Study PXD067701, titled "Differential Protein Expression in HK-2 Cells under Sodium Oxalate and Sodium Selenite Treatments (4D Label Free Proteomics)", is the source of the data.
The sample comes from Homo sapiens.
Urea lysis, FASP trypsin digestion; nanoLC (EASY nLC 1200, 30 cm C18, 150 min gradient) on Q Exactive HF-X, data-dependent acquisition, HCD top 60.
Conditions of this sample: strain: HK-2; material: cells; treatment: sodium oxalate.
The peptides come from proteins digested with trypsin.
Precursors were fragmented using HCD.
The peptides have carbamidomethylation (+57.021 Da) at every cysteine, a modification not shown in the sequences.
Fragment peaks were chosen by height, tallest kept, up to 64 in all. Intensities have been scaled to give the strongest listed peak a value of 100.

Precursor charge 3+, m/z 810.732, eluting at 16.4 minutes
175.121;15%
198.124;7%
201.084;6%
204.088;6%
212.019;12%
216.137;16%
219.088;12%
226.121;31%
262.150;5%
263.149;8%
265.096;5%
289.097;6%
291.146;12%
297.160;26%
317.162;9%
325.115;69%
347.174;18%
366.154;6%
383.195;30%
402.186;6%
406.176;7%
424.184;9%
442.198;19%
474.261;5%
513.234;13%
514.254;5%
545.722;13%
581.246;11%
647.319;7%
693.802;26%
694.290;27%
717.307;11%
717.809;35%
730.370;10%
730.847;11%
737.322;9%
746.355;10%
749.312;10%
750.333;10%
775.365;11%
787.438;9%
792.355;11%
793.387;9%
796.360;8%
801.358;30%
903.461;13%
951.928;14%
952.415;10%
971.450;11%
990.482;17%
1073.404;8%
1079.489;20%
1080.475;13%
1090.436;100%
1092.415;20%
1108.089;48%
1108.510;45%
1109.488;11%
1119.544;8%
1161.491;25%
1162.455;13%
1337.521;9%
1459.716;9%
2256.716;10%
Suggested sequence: SKGPSAGEQEPDKESGASVDEVAR
Confidence: 90%
Also possible: n/a
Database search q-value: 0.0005 | Protein: Isoform 2 of Methionine aminopeptidase 2 (METAP2, P50579-2) | Organism: Homo sapiens | Observed mass: 2429.174 Da | Stretches of unproven order: S1-K2, P4-A6, G7-E10, P11-K13, G16-D20, E21-A23
Labelled peaks:
* 175.12 = y1
* 198.12 = b2-H2O
* 216.14 = b2
* 474.26 = y4
* 647.32 = b13-H2O^2
* 730.37 = y14^2
* 903.46 = y9
* 951.93 = y18^2
* 971.45 = b10
* 990.48 = y10
* 1079.49 = y21^2
* 1119.54 = y11
* 1459.72 = y14